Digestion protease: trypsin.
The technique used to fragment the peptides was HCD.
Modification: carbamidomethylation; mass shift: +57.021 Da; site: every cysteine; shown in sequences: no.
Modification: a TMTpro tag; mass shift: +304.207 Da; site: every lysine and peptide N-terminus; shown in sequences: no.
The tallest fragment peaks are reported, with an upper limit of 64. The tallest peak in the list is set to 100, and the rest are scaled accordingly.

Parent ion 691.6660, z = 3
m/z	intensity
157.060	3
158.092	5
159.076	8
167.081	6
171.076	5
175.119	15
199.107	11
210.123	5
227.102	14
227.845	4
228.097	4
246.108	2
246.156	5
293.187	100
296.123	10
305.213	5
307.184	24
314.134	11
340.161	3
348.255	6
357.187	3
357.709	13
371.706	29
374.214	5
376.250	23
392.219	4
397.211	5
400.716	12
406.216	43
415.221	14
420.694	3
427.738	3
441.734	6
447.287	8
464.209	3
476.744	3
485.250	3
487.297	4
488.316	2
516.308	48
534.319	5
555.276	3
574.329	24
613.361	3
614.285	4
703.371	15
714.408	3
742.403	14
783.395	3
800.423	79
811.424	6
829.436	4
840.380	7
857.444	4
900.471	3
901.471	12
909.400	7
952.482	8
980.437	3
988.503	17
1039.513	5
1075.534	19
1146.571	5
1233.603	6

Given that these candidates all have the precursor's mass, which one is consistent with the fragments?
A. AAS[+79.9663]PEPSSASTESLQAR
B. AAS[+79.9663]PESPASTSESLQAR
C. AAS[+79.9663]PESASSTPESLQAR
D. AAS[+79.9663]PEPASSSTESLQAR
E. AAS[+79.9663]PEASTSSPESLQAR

Pick C, AAS[+79.9663]PESASSTPESLQAR.

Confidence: high
Assignments: y1-NH3 158.092 | internal SA 159.076 | y1 175.119 | internal TP 199.107 | internal PE 227.102 | internal SAS-H2O 228.097 | internal SAS 246.108 | y2 246.156 | internal PES-H2O 296.123 | tag ion 305.213 | internal PES 314.134 | a1 348.255 | y3-NH3 357.187 | y3 374.214 | b1 376.250 | y7²⁺ 400.716 | b2 447.287 | y4 487.297 | b3-H3PO4 516.308 | internal PESLQ 555.276 | y5 574.329 | b4-H3PO4 613.361 | b3 614.285 | y6 703.371 | b5-H3PO4 742.403 | y7-NH3 783.395 | y7 800.423 | b6-H3PO4 829.436 | b5 840.380 | b7-H3PO4 900.471 | y8 901.471 | b6-H2O 909.400 | b7-H2O 980.437 | y9 988.503 | y10 1075.534 | y11 1146.571 | y12 1233.603